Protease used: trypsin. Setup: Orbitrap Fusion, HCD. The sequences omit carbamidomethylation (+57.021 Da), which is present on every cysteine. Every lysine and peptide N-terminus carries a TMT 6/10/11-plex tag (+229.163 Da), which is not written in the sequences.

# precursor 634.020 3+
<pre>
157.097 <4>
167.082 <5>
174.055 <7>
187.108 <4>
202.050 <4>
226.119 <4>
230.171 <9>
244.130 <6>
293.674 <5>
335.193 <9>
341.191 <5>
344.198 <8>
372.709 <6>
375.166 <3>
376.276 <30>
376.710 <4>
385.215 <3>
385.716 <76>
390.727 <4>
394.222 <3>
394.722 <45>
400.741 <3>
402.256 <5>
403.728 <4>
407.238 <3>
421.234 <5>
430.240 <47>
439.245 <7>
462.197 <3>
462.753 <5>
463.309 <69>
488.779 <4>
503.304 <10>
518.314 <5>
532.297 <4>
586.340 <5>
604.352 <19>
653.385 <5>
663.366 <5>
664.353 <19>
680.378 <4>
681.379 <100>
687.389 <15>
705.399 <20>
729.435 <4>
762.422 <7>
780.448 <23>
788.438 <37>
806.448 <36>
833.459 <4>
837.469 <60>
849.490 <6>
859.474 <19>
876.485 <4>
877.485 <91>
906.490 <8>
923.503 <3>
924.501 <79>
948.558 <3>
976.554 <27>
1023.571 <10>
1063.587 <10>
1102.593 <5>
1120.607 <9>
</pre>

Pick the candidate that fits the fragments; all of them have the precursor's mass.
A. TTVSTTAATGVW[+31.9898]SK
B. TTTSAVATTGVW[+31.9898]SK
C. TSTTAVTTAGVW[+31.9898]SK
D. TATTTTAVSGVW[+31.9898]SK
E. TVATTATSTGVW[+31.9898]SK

D (TATTTTAVSGVW[+31.9898]SK). Match counts for b and y ions: 9 for A, 9 for B, 9 for C, 19 for D and 9 for E.

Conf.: probable
Labelled peaks: [(376.276, "y1"), (463.309, "y2"), (681.379, "y3"), (341.191, "y3^2"), (780.448, "y4"), (390.727, "y4^2"), (837.469, "y5"), (924.501, "y6"), (462.753, "y6^2"), (1023.571, "y7"), (402.256, "b2"), (503.304, "b3"), (604.352, "b4"), (705.399, "b5"), (806.448, "b6"), (877.485, "b7"), (976.554, "b8"), (1063.587, "b9"), (1120.607, "b10"), (663.366, "y3-H2O"), (664.353, "y3-NH3"), (906.490, "y6-H2O"), (586.340, "b4-H2O"), (687.389, "b5-H2O"), (788.438, "b6-H2O"), (859.474, "b7-H2O"), (1102.593, "b10-H2O"), (849.490, "a7"), (948.558, "a8"), (157.097, "internal-GV"), (187.108, "internal-VS"), (226.119, "internal-VSG-H2O"), (244.130, "internal-VSG"), (375.166, "internal-GVW[+31.9898]"), (462.197, "internal-SGVW[+31.9898]"), (230.171, "whole tag")]